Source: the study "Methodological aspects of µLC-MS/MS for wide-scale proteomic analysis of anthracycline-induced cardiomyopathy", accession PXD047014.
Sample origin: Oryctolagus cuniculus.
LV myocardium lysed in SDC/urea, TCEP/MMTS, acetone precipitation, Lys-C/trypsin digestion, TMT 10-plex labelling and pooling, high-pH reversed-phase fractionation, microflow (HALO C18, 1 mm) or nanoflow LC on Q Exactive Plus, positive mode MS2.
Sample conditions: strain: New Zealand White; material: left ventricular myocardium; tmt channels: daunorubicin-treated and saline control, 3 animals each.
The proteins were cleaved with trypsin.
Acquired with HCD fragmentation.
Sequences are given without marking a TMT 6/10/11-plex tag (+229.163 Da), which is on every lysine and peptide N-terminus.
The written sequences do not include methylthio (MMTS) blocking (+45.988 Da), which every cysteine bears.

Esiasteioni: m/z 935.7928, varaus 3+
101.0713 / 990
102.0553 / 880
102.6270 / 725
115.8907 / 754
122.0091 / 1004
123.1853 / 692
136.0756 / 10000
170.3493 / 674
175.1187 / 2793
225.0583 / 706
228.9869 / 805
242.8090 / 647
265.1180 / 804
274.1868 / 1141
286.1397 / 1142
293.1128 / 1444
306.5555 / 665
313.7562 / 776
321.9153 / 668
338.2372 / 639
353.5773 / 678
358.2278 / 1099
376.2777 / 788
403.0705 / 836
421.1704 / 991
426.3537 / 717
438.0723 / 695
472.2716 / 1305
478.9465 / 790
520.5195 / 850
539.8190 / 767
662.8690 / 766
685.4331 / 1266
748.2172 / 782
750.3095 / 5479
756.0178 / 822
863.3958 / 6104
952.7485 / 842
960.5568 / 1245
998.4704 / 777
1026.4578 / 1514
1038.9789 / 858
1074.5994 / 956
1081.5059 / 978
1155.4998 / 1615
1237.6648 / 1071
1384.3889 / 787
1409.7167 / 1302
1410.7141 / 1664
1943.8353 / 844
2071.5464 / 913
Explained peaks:
175.1187	y1
274.1868	y2
685.4331	y6
960.5568	y8
1074.5994	y9
1237.6648	y10
1409.7167	y12
358.2278	b1
472.2716	b2
750.3095	b4
863.3958	b5
1026.4578	b6
1155.4998	b7
265.1180	int. YE-28
286.1397	int. LGD
293.1128	int. YE
421.1704	int. YEQ
101.0713	immonium Q
102.0553	immonium E
136.0756	immonium Y
1410.7141	y12 isotope
Candidate sequences:
  QNCELYEQLGDYNFQNALLVR [almost certain, 99%]
Modifications: only the fixed ones | Formula: C120[13C]4H190N31[15N]O38S2 | Theoretical neutral mass: 2804.3465 Da | Precursor error: +3.6 ppm | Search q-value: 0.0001 | Source protein: Albumin (ALB, P49065) | Species: Oryctolagus cuniculus | Precursor neutral mass: 2804.357 Da